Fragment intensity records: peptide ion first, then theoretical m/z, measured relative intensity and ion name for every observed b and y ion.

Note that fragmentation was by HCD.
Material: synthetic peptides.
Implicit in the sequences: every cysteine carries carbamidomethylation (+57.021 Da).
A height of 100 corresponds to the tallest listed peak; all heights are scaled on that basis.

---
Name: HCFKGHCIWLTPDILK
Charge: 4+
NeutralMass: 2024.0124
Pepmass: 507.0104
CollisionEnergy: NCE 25
peak_list:
  147.113: 5  # y_1
  187.144: 1  # y_3(2+)
  260.197: 4  # y_2
  293.184: 40  # y_5(2+)
  298.097: 3  # b_2
  343.708: 10  # y_6(2+)
  373.281: 5  # y_3
  409.516: 42  # b_9(3+)
  447.211: 11  # b_10(3+)
  464.189: 6  # b_7(2+)
  480.894: 25  # b_11(3+)
  488.308: 9  # y_4
  520.731: 27  # b_8(2+)
  585.361: 100  # y_5
  613.771: 58  # b_9(2+)
  670.313: 65  # b_10(2+)
  686.408: 32  # y_6
  720.837: 17  # b_11(2+)
  799.492: 13  # y_7
  985.572: 5  # y_8

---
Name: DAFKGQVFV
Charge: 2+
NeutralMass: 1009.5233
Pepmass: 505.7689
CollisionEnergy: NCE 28
peak_list:
  118.086: 23  # y_1
  187.071: 8  # b_2
  265.155: 47  # y_2
  324.161: 7  # b_6(2+)
  334.140: 4  # b_3
  364.223: 1  # y_3
  373.695: 2  # b_7(2+)
  462.235: 3  # b_4
  519.256: 3  # b_5
  647.315: 50  # b_6
  677.398: 6  # y_6
  746.383: 100  # b_7
  824.466: 11  # y_7
  893.452: 15  # b_8

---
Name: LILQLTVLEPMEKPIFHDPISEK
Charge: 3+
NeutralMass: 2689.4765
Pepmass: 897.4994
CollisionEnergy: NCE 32
peak_list:
  147.113: 7  # y_1
  227.175: 100  # b_2
  276.155: 5  # y_2
  340.259: 18  # b_3
  363.187: 23  # y_3
  468.318: 24  # b_4
  486.743: 3  # y_8(2+)
  573.324: 96  # y_5
  581.402: 9  # b_5
  591.811: 7  # y_10(2+)
  655.859: 11  # y_11(2+)
  688.351: 15  # y_6
  720.380: 4  # y_12(2+)
  825.410: 17  # y_7
  834.427: 74  # y_14(2+)
  898.948: 13  # y_15(2+)
  955.490: 34  # y_16(2+)
  972.479: 14  # y_8
  1005.024: 15  # y_17(2+)
  1055.548: 36  # y_18(2+)
  1085.563: 4  # y_9
  1112.090: 26  # y_19(2+)
  1176.119: 5  # y_20(2+)
  1182.615: 69  # y_10
  1232.661: 11  # y_21(2+)
  1310.710: 8  # y_11
  1667.846: 38  # y_14
  1796.889: 5  # y_15

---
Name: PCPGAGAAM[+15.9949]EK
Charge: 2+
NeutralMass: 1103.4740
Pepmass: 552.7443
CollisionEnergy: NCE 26
peak_list:
  147.113: 1  # y_1
  258.091: 89  # b_2
  276.155: 1  # y_2
  355.143: 1  # b_3
  412.165: 1  # b_4
  423.191: 1  # y_3
  424.203: 12  # y_9(2+)
  483.202: 2  # b_5
  494.228: 1  # y_4
  504.218: 17  # y_10(2+)
  540.224: 1  # b_6
  565.265: 1  # y_5
  611.261: 1  # b_7
  622.286: 4  # y_6
  682.298: 1  # b_8
  693.324: 1  # y_7
  750.345: 2  # y_8
  847.398: 100  # y_9
  958.376: 1  # b_10
  1007.428: 2  # y_10

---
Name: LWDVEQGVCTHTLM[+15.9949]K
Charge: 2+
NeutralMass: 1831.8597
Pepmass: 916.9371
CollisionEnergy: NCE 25
peak_list:
  147.113: 5  # y_1
  294.148: 28  # y_2
  300.171: 44  # b_2
  407.232: 18  # y_3
  415.198: 85  # b_3
  508.280: 28  # y_4
  514.266: 34  # b_4
  643.309: 32  # b_5
  645.339: 9  # y_5
  660.308: 25  # y_11(2+)
  709.842: 81  # y_12(2+)
  746.387: 23  # y_6
  767.355: 100  # y_13(2+)
  771.367: 24  # b_6
  828.389: 17  # b_7
  843.884: 10  # b_14(2+)
  860.395: 46  # y_14(2+)
  906.417: 70  # y_7
  927.457: 27  # b_8
  1005.486: 17  # y_8
  1062.507: 99  # y_9
  1190.566: 65  # y_10
  1319.608: 87  # y_11
  1325.594: 20  # b_11
  1418.677: 18  # y_12
  1533.704: 43  # y_13
  1539.726: 21  # b_13

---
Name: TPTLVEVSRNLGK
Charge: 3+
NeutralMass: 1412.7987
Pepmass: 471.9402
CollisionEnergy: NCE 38
peak_list:
  147.113: 47  # y_1
  159.113: 1  # y_3(2+)
  199.108: 76  # b_2
  204.134: 45  # y_2
  294.185: 26  # y_5(2+)
  300.155: 10  # b_3
  317.218: 11  # y_3
  337.701: 3  # y_6(2+)
  387.235: 20  # y_7(2+)
  413.239: 3  # b_4
  431.261: 7  # y_4
  451.756: 34  # y_8(2+)
  492.280: 3  # b_9(2+)
  501.291: 72  # y_9(2+)
  512.308: 3  # b_5
  557.833: 36  # y_10(2+)
  587.362: 9  # y_5
  608.356: 34  # y_11(2+)
  656.883: 3  # y_12(2+)
  674.394: 57  # y_6
  773.463: 62  # y_7
  902.505: 100  # y_8
  983.552: 4  # b_9
  1001.574: 68  # y_9
  1097.595: 1  # b_10
  1114.658: 9  # y_10
  1215.706: 5  # y_11